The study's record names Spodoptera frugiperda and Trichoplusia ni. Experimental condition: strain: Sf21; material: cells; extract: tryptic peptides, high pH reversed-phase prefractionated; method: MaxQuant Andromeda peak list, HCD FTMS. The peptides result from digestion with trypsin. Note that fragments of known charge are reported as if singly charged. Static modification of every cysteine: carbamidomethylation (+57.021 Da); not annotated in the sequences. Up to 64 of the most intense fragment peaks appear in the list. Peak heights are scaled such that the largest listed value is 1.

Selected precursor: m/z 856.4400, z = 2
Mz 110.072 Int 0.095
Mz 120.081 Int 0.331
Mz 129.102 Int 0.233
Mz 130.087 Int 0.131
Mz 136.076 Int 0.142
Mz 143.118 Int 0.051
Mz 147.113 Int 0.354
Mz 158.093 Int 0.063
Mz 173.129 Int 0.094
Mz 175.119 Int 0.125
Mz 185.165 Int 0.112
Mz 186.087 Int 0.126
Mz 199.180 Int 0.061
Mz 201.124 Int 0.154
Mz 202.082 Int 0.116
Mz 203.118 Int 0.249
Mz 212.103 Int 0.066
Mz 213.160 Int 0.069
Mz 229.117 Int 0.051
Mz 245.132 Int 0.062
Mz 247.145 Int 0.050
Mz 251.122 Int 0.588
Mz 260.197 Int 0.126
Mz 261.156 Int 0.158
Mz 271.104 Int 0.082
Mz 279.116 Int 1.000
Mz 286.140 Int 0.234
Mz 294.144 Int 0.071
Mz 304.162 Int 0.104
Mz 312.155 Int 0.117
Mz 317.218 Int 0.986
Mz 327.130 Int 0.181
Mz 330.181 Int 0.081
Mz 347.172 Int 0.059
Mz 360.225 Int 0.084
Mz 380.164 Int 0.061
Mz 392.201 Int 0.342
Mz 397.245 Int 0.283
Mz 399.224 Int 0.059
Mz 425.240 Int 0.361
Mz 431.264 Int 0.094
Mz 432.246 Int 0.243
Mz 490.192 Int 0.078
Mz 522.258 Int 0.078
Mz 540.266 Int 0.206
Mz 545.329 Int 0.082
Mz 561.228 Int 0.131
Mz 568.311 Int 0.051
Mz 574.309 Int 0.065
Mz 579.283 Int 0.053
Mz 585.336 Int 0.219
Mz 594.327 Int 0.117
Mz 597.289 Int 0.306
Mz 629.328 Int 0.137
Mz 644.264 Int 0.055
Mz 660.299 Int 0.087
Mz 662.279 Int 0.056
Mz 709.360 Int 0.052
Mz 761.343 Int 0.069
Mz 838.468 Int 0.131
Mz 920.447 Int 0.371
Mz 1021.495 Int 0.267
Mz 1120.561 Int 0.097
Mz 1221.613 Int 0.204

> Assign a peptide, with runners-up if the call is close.
FMLVTVTPNDYAVNK (0.99)

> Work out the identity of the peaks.
- y1, 147.113
- y2, 261.156
- y3, 360.225
- y4, 431.264
- y5, 594.327
- y8, 920.447
- y9, 1021.495
- y10, 1120.561
- y11, 1221.613
- b2, 279.116
- b3, 392.201
- y1-18, 129.102
- y1-17, 130.087
- b5-18, 574.309
- a2, 251.122
- internal-VT-28, 173.129
- internal-LV-28, 185.165
- internal-VT, 201.124
- internal-PN, 212.103
- internal-LV, 213.160
- internal-ML, 245.132
- internal-PND, 327.130
- internal-TVTP, 399.224
- internal-PNDY, 490.192
- internal-PNDYA, 561.228
- internal-PNDYAV, 660.299
- F immonium, 120.081
- Y immonium, 136.076

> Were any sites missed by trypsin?
None were missed.

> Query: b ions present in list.
b2 and b3.